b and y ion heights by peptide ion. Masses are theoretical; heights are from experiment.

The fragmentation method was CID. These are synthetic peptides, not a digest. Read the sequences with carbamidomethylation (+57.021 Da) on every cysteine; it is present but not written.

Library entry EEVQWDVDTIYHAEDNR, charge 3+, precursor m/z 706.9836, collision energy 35
202.598 1 y3²⁺
259.092 2 b2
267.119 1 y4²⁺
289.162 5 y2
358.161 1 b3
371.167 1 y6²⁺
404.189 1 y3
452.699 3 y7²⁺
486.219 1 b4
509.241 4 y8²⁺
533.231 1 y4
559.765 6 y9²⁺
604.269 1 y5
617.278 28 y10²⁺
666.813 8 y11²⁺
672.299 2 b5
724.326 36 y12²⁺
741.327 1 y6
758.341 1 b12²⁺
787.326 1 b6
793.860 1 b13²⁺
817.366 100 y13²⁺
858.381 1 b14²⁺
881.395 23 y14²⁺
886.394 1 b7
904.391 2 y7
915.894 2 b15²⁺
930.929 17 y15²⁺
972.916 1 b16²⁺
995.451 1 y16²⁺
1001.421 1 b8
1017.475 1 y8
1102.469 1 b9
1118.522 1 y9
1215.553 1 b10
1233.549 1 y10
1332.618 1 y11
1378.616 1 b11
1447.645 1 y12

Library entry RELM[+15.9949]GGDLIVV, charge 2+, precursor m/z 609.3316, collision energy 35
217.155 6 y2
286.151 1 b2
302.150 1 b5²⁺
330.239 1 y3
388.174 1 b7²⁺
399.235 1 b3
443.323 1 y4
444.716 4 b8²⁺
501.258 39 b9²⁺
546.270 1 b4
550.792 100 b10²⁺
558.350 1 y5
603.292 1 b5
615.371 1 y6
660.313 1 b6
672.393 1 y7
775.340 1 b7
819.428 1 y8
888.424 7 b8
932.512 1 y9
1001.508 33 b9
1061.555 1 y10
1100.577 2 b10

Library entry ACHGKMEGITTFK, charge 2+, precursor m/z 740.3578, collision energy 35
294.181 6 y2
369.134 7 b3
395.229 7 y3
398.216 3 y7²⁺
407.670 3 b7²⁺
426.155 4 b4
436.181 2 b8²⁺
492.723 4 b9²⁺
496.277 21 y4
554.250 9 b5
556.294 6 y10²⁺
593.771 4 b11²⁺
609.361 6 y5
624.824 100 y11²⁺
666.382 23 y6
667.305 17 b12²⁺
685.291 10 b6
704.839 17 y12²⁺
795.425 12 y7
814.333 12 b7
871.355 4 b8
926.465 26 y8
984.439 17 b9
1054.560 10 y9
1085.487 11 b10
1111.582 32 y10
1186.534 9 b11
1248.641 8 y11
1333.603 4 b12

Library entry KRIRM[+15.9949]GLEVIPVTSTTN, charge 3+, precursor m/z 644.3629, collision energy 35
234.108 12 y2
285.203 1 b2
335.156 4 y3
351.216 1 b5²⁺
398.287 3 b3
422.188 5 y4
436.268 2 b7²⁺
523.236 14 y5
550.324 11 b9²⁺
606.866 100 b10²⁺
622.304 14 y6
655.392 1 b11²⁺
701.424 2 b5
704.927 72 b12²⁺
719.357 25 y7
755.450 37 b13²⁺
758.445 3 b6
767.401 2 y14²⁺
798.966 19 b14²⁺
832.441 3 y8
849.490 57 b15²⁺
871.529 2 b7
900.014 77 b16²⁺
901.993 6 y16²⁺
931.509 2 y9
1000.572 1 b8
1060.552 3 y10
1099.641 1 b9
1173.636 1 y11
1212.724 1 b10

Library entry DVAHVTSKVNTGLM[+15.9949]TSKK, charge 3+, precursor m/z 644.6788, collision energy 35
212.103 2 b4²⁺
215.103 6 b2
232.147 1 y4²⁺
275.208 4 y2
286.140 5 b3
312.161 2 b6²⁺
362.207 4 y6²⁺
362.240 4 y3
390.718 4 y7²⁺
419.725 4 b8²⁺
423.199 37 b4
441.242 5 y8²⁺
463.287 7 y4
469.259 13 b9²⁺
498.263 18 y9²⁺
522.267 47 b5
526.280 10 b10²⁺
547.797 21 y10²⁺
610.323 21 y5
611.845 39 y11²⁺
655.361 11 y12²⁺
661.857 5 b13²⁺
705.885 100 y13²⁺
710.347 9 b7
723.407 34 y6
735.375 9 b14²⁺
755.419 99 y14²⁺
780.428 32 y7
785.898 9 b15²⁺
823.948 68 y15²⁺
829.414 22 b16²⁺
838.442 15 b8
859.467 48 y16²⁺
881.476 20 y8
893.462 44 b17²⁺
937.510 5 b9
995.519 22 y9
1051.553 3 b10
1094.587 5 y10
1152.601 1 b11
1209.622 1 b12
1322.706 1 b13
1410.762 1 y13
1469.742 1 b14
1570.789 1 b15

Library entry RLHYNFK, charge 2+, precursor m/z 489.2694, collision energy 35
147.113 8 y1
270.192 11 b2
285.661 5 b4²⁺
286.147 5 y4²⁺
294.181 35 y2
342.682 100 b5²⁺
354.677 3 y5²⁺
407.251 62 b3
408.224 31 y3
411.219 3 y6²⁺
416.217 28 b6²⁺
570.315 41 b4
571.287 39 y4
684.358 87 b5
708.346 9 y5
821.430 8 y6
831.426 82 b6